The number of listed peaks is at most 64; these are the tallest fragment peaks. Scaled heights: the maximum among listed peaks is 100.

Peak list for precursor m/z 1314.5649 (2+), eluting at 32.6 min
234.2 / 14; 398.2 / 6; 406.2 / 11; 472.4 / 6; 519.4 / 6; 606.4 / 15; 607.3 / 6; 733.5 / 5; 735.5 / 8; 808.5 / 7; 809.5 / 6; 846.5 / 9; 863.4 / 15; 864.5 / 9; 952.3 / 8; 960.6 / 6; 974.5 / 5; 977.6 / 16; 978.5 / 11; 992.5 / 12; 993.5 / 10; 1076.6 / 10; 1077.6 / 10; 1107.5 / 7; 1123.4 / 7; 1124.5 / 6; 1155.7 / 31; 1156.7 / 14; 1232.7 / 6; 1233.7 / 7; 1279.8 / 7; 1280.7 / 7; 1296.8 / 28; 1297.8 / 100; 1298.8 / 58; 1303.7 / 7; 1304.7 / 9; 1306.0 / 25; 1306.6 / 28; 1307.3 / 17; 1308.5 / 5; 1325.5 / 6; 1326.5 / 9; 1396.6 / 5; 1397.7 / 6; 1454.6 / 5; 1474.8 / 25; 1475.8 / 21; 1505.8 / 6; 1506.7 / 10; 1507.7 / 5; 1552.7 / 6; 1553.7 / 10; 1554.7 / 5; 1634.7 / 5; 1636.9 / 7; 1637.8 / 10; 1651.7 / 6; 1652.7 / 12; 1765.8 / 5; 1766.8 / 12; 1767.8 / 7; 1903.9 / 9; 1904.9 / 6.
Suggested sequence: EGNDFYHEMSDAGVVNQESLGDSK
How sure: 99%
Chemical formula: C109H162N30O44S
Monoisotopic mass: 2627.1082 Da
Precursor error: +2.7 ppm
Backbone bonds with an ion: 12 of 23
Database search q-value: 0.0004
Order taken from the database: E1-Y6, H7-E8, S10-D11, G13-V14, N16-Q17, G21-D22, S23-K24
Ion assignments:
1155.7 → y21-H2O^2
977.6 → y9
606.4 → y6
863.4 → b7 or y8
234.2 → y2
992.5 → b8
406.2 → y4
978.5 → y9+i
1076.6 → y10
846.5 → y8-NH3 or b7-NH3
952.3 → y18^2
735.5 → y7
1303.7 → y13
1636.9 → y16
1123.4 → b9
519.4 → y5
607.3 → y6+i
1325.5 → b11
1232.7 → y12
398.2 → b4-H2O
1651.7 → b15
1552.7 → b14
1505.8 → y15
960.6 → y9-NH3
1397.7 → b12+i
1396.6 → b12
1634.7 → b15-NH3
974.5 → b8-H2O

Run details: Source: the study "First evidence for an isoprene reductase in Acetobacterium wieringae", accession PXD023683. Conditions of this sample: organism: enrichment culture (Acetobacterium wieringae and Comamonas sp.); material: cells; medium: H2/bicarbonate minimal medium; treatment: no isoprene; time: 10 days. Digestion enzyme: trypsin. The measurements used Orbitrap Fusion Lumos as the mass spectrometer and HCD for fragmentation. MS2 resolution: low (0.5 m/z tolerance).